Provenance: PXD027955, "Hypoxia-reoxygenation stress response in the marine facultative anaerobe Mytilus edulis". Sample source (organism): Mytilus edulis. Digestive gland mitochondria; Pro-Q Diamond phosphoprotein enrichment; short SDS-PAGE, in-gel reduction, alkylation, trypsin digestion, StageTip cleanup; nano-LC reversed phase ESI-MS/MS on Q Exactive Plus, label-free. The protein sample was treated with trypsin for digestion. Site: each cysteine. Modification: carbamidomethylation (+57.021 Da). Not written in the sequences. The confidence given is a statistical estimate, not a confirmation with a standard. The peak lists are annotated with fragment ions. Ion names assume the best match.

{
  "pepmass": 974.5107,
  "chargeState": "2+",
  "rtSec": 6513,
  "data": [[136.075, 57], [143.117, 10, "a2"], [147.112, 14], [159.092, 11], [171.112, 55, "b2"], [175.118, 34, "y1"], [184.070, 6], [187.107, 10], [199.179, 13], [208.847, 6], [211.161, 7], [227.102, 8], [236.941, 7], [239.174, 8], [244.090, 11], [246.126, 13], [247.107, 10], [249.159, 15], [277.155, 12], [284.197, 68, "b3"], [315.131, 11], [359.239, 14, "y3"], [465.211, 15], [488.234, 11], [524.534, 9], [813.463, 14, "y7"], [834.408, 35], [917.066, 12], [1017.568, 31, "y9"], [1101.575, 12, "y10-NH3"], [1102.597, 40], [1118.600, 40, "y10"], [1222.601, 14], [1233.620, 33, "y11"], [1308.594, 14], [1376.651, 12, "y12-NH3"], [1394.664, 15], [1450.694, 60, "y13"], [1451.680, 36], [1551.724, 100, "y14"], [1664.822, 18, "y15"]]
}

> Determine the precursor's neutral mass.
(m/z − 1.00728) × 2 = 1947.007 Da.

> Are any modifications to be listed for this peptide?
Negative.

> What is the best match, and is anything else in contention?
AVLITGCDTGFGHFIAIR (99%)